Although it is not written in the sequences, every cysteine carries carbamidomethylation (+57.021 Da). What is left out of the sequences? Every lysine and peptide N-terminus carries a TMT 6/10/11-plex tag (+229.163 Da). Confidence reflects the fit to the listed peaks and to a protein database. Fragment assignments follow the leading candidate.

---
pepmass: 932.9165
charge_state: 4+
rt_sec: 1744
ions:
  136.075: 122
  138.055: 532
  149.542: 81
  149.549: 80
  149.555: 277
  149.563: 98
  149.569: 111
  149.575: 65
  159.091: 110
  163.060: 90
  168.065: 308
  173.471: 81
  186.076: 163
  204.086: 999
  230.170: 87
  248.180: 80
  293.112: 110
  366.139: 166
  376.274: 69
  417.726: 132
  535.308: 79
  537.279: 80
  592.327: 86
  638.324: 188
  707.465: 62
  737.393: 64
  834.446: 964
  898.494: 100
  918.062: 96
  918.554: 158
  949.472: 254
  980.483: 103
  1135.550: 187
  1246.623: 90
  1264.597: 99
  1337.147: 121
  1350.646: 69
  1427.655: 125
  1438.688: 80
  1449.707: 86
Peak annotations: 537.279 (y(4)), 638.324 (y(5)), 737.393 (y(6)), 834.446 (y(7)), 417.726 (y(7)(2+)), 949.472 (y(8)), 1135.550 (y(9)), 1264.597 (y(10)), 1427.655 (y(11)), 535.308 (b(3)), 592.327 (b(4)), 1246.623 (b(11)), 138.055 (oxonium HexNAc fragment), 168.065 (oxonium HexNAc-2H2O), 186.076 (oxonium HexNAc-H2O), 204.086 (oxonium HexNAc), 366.139 (oxonium HexHexNAc), 1337.147 (Y0(2+)), 1438.688 (Y1(2+)), 293.112 (YE internal), 136.075 (Y immonium), 159.091 (W immonium), 230.170 (whole tag)
Best candidate: FGTGPGN(+1054.37)ETGVYEWDPVTNTFR picked at isotope +1
Confidence: 90%
Neutral mass: 3727.637 Da (M+1 peak)
Residues whose order the peaks leave open: F1-T3, P5-V11, N19-R22

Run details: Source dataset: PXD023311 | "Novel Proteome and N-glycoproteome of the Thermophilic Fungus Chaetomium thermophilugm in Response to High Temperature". Organism: Thermochaetoides thermophila. Experimental condition: strain: CGMCC 3.17990; material: mycelium; medium: CCM medium; time: 3 days growth; temperature: 30, 50 and 55 °C mixed in one TMT set; fraction: 17. Protease for the digest: trypsin. Fragment spectra were generated by HCD and measured on Q Exactive Plus.